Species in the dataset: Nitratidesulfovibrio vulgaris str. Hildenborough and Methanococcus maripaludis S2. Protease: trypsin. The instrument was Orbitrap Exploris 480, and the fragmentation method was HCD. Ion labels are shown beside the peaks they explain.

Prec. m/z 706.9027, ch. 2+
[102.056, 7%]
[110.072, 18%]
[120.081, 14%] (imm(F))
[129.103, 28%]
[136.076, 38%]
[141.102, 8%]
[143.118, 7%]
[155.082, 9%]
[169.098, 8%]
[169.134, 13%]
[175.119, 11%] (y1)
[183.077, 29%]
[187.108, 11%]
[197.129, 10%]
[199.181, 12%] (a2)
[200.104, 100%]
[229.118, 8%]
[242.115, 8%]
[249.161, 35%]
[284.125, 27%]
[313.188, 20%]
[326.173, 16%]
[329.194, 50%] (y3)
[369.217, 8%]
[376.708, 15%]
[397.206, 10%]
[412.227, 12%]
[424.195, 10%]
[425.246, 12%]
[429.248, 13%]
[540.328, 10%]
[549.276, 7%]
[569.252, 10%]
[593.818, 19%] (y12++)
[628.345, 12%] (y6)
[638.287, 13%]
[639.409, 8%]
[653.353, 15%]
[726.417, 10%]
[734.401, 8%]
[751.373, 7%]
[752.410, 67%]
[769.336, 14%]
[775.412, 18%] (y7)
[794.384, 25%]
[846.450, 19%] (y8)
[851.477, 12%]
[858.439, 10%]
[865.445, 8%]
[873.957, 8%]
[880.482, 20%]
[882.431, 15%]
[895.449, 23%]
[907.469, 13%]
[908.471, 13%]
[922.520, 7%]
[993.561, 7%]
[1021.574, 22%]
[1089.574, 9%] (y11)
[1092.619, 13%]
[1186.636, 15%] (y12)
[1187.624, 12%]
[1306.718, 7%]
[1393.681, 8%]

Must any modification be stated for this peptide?
No modifications to list.

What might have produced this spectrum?
ILPGSVAFALDPGR (very high)
Probable second peptide in the scan: YIPVEVIDVAGLVPDAHKGK (3+), giving y5 540.328, y7 752.410, y8 851.477, y11 1092.619, y13 1306.718